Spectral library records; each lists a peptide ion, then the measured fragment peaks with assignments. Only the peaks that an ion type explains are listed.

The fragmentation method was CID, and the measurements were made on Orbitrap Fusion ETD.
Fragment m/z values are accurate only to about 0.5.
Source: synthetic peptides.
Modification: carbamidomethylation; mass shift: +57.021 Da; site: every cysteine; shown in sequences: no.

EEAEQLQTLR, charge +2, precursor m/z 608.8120
175.03: 5 <y(1)+> / 241.06: 4 <b(2)-H2O+> / 259.07: 6 <b(2)+> / 288.13: 19 <y(2)+> /
312.05: 15 <b(3)-H2O+> / 330.04: 5 <b(3)+> / 389.16: 100 <y(3)+> / 390.10: 12 <y(3)+ isotope> /
441.08: 24 <b(4)-H2O+> / 442.14: 4 <b(4)-H2O+ isotope> / 444.22: 6 <y(7)++> / 459.18: 5 <b(4)+> /
479.75: 16 <y(8)++> / 499.27: 4 <y(4)-H2O+> / 517.25: 91 <y(4)+> / 518.24: 12 <y(4)+ isotope> /
569.16: 37 <b(5)-H2O+> / 587.20: 6 <b(5)+> / 599.68: 59 <precursor-H2O++> / 630.33: 62 <y(5)+> /
631.34: 11 <y(5)+ isotope> / 682.19: 79 <b(6)-H2O+> / 700.30: 13 <b(6)+> / 741.38: 4 <y(6)-NH3+> /
758.37: 49 <y(6)+> / 759.36: 11 <y(6)+ isotope> / 810.31: 16 <b(7)-H2O+> / 828.31: 17 <b(7)+> /
829.29: 4 <b(7)+ isotope> / 887.45: 15 <y(7)+> / 888.54: 4 <y(7)+ isotope> / 911.31: 18 <b(8)-H2O+> /
929.34: 5 <b(8)+> / 958.46: 27 <y(8)+> / 959.49: 6 <y(8)+ isotope> / 1024.39: 6 <b(9)-H2O+> /
1042.36: 8 <b(9)+>
Confidence: confident, 99%

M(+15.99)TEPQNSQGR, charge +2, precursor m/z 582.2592
231.08: 2 <b(2)-H2O+> / 232.07: 4 <y(2)+> / 249.02: 31 <b(2)+> / 378.11: 26 <b(3)+> /
379.18: 3 <b(3)+ isotope> / 393.63: 6 <y(7)++> / 561.18: 9 <y(5)+> / 562.27: 2 <y(5)+ isotope> /
573.12: 68 <precursor-H2O++> / 603.21: 3 <b(5)+> / 717.25: 4 <b(6)+> / 769.30: 3 <y(7)-NH3+> /
786.32: 100 <y(7)+> / 787.31: 27 <y(7)+ isotope> / 804.20: 2 <b(7)+> / 915.31: 13 <y(8)+ or b(8)-NH3+> /
932.29: 2 <b(8)+>
Confidence: confident, 99%